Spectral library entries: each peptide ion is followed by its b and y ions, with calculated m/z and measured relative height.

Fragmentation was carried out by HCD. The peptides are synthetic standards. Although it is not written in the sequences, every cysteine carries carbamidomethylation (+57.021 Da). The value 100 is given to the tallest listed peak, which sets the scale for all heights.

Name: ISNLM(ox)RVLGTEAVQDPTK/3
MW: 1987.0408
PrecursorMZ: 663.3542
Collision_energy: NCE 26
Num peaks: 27
147.113 3 y1
201.123 23 b2
315.166 10 b3
345.213 37 y3
366.197 7 b6(2+)
415.731 23 b7(2+)
460.240 17 y4
472.273 10 b8(2+)
551.308 10 b10(2+)
588.299 27 y5
615.829 13 b11(2+)
651.348 23 b12(2+)
687.367 33 y6
707.388 10 y13(2+)
731.387 3 b6
758.404 53 y7
780.906 30 y14(2+)
830.455 23 b7
837.448 27 y15(2+)
887.447 30 y8
894.470 60 y16(2+)
937.986 100 y17(2+)
988.495 10 y9
1000.561 7 b9
1045.516 47 y10
1101.609 3 b10
1158.600 13 y11

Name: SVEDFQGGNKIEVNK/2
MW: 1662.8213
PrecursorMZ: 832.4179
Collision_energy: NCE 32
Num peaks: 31
147.113 27 y1
187.108 82 b2
261.156 84 y2
316.150 16 b3
360.224 33 y3
431.177 47 b4
479.769 2 y9(2+)
489.267 41 y4
531.746 2 b10(2+)
543.799 6 y10(2+)
578.246 14 b5
602.351 20 y5
617.333 33 y11(2+)
674.846 28 y12(2+)
706.304 8 b6
739.368 41 y13(2+)
763.326 5 b7
788.902 8 y14(2+)
844.489 10 y7
901.510 16 y8
934.390 4 b9
958.532 100 y9
1062.485 7 b10
1086.590 28 y10
1175.569 19 b11
1233.659 21 y11
1304.612 24 b12
1348.686 18 y12
1403.680 15 b13
1477.728 15 y13
1517.723 4 b14

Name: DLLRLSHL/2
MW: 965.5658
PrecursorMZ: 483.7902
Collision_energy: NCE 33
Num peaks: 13
132.102 23 y1
229.118 16 b2
269.161 31 y2
356.193 7 y3
369.735 11 y6(2+)
418.243 30 b7(2+)
426.277 19 y7(2+)
498.303 22 b4
611.388 13 b5
625.378 13 y5
698.420 100 b6
738.462 28 y6
835.478 31 b7

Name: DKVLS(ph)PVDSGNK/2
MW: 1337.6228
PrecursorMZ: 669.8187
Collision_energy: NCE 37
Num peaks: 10
147.113 35 y1
244.129 94 b2
261.156 24 y2
318.177 19 y3
343.198 78 b3
405.209 75 y4
456.282 16 b4
520.236 53 y5
716.357 100 y7
1095.508 13 y10

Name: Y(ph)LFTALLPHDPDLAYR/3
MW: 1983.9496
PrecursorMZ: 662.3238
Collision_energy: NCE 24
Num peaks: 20
357.121 32 b2
493.738 13 y8(2+)
504.189 10 b3
522.303 3 y4
542.265 70 y9(2+)
598.807 40 y10(2+)
605.237 7 b4
655.349 27 y11(2+)
676.274 5 b5
690.867 54 y12(2+)
734.383 10 y6
741.391 86 y13(2+)
789.358 8 b6
814.925 100 y14(2+)
849.410 5 y7
871.467 3 y15(2+)
902.442 3 b7
986.469 2 y8
1083.522 21 y9
1196.606 1 y10

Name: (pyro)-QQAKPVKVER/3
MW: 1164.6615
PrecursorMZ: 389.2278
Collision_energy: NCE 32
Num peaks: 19
175.119 31 y1
202.119 4 y3(2+)
240.098 33 b2
266.166 11 y4(2+)
304.162 30 y2
311.135 5 b3
315.700 5 y5(2+)
364.227 71 y6(2+)
403.230 100 y3
428.274 12 y7(2+)
431.761 1 b8(2+)
439.230 4 b4
463.793 6 y8(2+)
531.325 65 y4
536.283 12 b5
630.393 21 y5
635.351 12 b6
727.446 50 y6
763.446 3 b7

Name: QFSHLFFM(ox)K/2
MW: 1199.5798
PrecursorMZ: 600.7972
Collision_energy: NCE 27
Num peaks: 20
147.113 42 y1
276.134 36 b2
294.148 41 y2
363.166 10 b3
419.718 20 y6(2+)
441.217 48 y3
454.227 17 b7(2+)
463.234 41 y7(2+)
500.225 6 b4
527.744 6 b8(2+)
536.768 29 y8(2+)
588.285 68 y4
613.309 20 b5
701.369 44 y5
760.378 13 b6
838.428 26 y6
907.446 28 b7
925.460 100 y7
1054.481 18 b8
1072.528 18 y8

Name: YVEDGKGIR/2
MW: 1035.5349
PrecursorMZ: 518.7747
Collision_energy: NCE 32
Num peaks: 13
175.119 7 y1
263.139 16 b2
265.674 3 y5(2+)
323.188 3 y6(2+)
345.224 8 y3
387.709 11 y7(2+)
392.182 2 b3
437.243 19 y8(2+)
473.319 3 y4
530.341 26 y5
645.368 27 y6
774.410 100 y7
873.479 14 y8

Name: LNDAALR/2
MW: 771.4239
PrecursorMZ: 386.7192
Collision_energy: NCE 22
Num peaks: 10
175.119 7 y1
228.134 31 b2
288.203 12 y2
330.177 3 y6(2+)
343.161 10 b3
359.240 39 y3
414.198 2 b4
430.277 27 y4
545.304 100 y5
659.347 74 y6

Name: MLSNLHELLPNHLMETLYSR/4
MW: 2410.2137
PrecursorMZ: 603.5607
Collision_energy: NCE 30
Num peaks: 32
175.119 5 y1
245.132 21 b2
262.151 4 y2
413.200 2 b7(2+)
425.214 13 y3
538.298 8 y4
575.290 22 y9(2+)
618.317 15 y15(3+)
632.311 5 y10(2+)
639.346 20 y5
656.012 3 y16(3+)
680.838 42 y11(2+)
694.026 5 y17(3+)
700.361 7 b12(2+)
717.364 24 b18(3+)
723.037 70 y18(3+)
737.380 10 y12(2+)
756.903 3 b13(2+)
760.732 49 y19(3+)
768.389 31 y6
793.922 8 y13(2+)
822.423 1 b14(2+)
825.392 1 b7
858.443 16 y14(2+)
899.429 100 y7
926.972 16 y15(2+)
938.476 3 b8
983.514 1 y16(2+)
1012.513 34 y8
1051.560 3 b9
1149.572 5 y9
1360.668 6 y11